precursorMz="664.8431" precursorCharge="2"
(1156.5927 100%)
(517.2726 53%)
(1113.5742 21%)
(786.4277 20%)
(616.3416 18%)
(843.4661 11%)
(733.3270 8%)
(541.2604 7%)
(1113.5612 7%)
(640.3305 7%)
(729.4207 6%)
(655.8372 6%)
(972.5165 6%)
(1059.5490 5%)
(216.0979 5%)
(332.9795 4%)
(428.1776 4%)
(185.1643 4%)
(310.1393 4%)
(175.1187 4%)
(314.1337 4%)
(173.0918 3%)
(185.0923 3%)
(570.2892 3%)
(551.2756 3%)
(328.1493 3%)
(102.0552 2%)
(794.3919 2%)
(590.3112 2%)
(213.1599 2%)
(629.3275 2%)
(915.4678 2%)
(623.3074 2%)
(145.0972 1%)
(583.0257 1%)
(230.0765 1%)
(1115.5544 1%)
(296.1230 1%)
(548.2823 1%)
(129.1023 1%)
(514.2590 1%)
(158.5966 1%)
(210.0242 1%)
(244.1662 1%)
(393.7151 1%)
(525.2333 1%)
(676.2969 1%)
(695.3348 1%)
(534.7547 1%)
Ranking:
  ATPSENLVPSSAR: 0.99
Mods: none
Formula: C55H93N17O21
Monoisotopic mass: 1327.6732 Da
Mass error: -1.2 ppm
Matched intensity: 72%
Cleavages seen: 9 of 12
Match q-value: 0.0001
Source protein: Cleavage and polyadenylation specificity factor subunit 7 (CPSF7, Q8N684)
Taxon: Homo sapiens
Observed mass: 1327.672 Da
Order not shown by the fragments: P9-A12
Fragment assignments: y11 at 1156.5927, y5 at 517.2726, y6 at 616.3416, y8 at 843.4661, internal PSENL at 541.2604, internal PSENLV at 640.3305, y7 at 729.4207, p-H2O^2 at 655.8372, y9 at 972.5165, y10 at 1059.5490, internal PSEN at 428.1776, internal LV-CO at 185.1643, y1 at 175.1187, internal PSE at 314.1337, b2 at 173.0918, internal PS at 185.0923, y11-NH3^2 at 570.2892, E immonium at 102.0552, internal LV at 213.1599, y12^2 at 629.3275, a2 at 145.0972, internal PSE-H2O at 296.1230, b7-H2O at 695.3348

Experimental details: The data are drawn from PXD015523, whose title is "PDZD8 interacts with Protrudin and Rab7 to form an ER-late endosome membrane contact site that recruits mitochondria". Source species: Homo sapiens. The sample: strain: HCT116; material: cells; treatment: DSP crosslinking; extract: immunoprecipitation, on-bead tryptic digest. Cleavage enzyme: trypsin. Which instrument? Q Exactive Plus. The peak lists were processed by MaxQuant, which moves fragments of known charge to their 1+ m/z.